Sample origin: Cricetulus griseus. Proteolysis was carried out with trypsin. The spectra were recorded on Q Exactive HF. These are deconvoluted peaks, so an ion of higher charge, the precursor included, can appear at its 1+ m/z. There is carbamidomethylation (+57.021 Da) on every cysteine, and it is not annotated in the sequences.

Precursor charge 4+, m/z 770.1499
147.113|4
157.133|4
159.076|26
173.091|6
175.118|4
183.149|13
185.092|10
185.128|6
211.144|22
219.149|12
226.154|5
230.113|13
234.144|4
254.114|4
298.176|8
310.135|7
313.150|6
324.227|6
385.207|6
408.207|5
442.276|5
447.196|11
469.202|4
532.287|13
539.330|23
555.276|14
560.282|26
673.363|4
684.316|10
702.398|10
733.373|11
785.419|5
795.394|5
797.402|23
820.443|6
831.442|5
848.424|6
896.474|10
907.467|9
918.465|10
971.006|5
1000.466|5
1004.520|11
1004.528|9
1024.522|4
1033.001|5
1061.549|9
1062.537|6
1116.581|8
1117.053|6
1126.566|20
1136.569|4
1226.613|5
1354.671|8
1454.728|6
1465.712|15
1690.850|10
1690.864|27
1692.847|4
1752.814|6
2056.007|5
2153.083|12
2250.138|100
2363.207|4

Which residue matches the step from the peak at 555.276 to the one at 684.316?
The residue matching the gap of 129.040 is glutamate (E), residue mass 129.043.

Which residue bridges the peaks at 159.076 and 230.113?
Measured gap 71.037 versus residue mass 71.037: a match to alanine (A).

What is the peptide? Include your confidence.
TGATSSPLLPPDHIPKPSGAEQVLEFSSSK
How sure: 99%

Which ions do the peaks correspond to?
[(147.113, "y1"), (159.076, "b2"), (173.091, "int(AT)"), (183.149, "int(PL-CO)"), (185.092, "int(SP)"), (211.144, "int(PL)"), (226.154, "int(PK)"), (230.113, "b3"), (234.144, "y2"), (298.176, "int(SPL)"), (313.150, "b4-H2O"), (324.227, "int(PLL)"), (385.207, "int(SSPL)"), (408.207, "y4"), (447.196, "int(PPDH)"), (555.276, "y5"), (560.282, "int(PPDHI)"), (684.316, "y6"), (797.402, "y7"), (896.474, "y8"), (971.006, "y18++"), (1024.522, "y9"), (1117.053, "y21-NH3++"), (1465.712, "y14"), (1690.864, "y16"), (2153.083, "y20"), (2250.138, "y21"), (2363.207, "y22")]

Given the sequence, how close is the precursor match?
Expected m/z 770.1502; deviation -0.4 ppm.